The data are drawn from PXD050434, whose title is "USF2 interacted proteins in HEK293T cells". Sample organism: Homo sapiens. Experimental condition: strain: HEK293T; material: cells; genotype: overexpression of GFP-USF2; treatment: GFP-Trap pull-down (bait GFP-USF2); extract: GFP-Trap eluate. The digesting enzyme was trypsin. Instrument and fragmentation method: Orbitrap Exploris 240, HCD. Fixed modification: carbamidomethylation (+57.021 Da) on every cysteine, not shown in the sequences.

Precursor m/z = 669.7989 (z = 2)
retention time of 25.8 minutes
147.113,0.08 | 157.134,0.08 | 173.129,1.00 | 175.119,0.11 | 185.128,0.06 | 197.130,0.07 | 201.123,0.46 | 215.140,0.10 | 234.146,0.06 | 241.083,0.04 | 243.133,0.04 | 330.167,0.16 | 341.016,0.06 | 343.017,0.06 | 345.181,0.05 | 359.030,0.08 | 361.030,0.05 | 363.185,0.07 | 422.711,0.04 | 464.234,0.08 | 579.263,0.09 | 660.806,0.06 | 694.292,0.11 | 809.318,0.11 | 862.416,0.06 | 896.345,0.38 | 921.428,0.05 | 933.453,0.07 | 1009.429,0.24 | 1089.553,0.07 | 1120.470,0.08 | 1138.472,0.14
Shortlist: {"SLELSDDDTESK": "99%"}
Calculated monoisotopic mass: 1337.5834 Da | Precursor mass error: -0.1 ppm | Backbone bonds with an ion: 10 of 11 | Species: Homo sapiens | Precursor neutral mass: 1337.583 Da | Order taken from the database: S1-L2
Assigned peaks:
* 147.113 = y1 +K
* 234.146 = y2 +S
* 363.185 = y3 +E
* 464.234 = y4 +T
* 579.263 = y5 +D
* 694.292 = y6 +D
* 809.318 = y7 +D
* 896.345 = y8 +S
* 1009.429 = y9 +L
* 1138.472 = y10 +E
* 201.123 = b2 +SL
* 330.167 = b3 +E
* 345.181 = y3-H2O
* 1120.470 = y10-H2O
* 173.129 = a2
* 660.806 = prec-H2O++
* 215.140 = int LE-CO
* 243.133 = int LE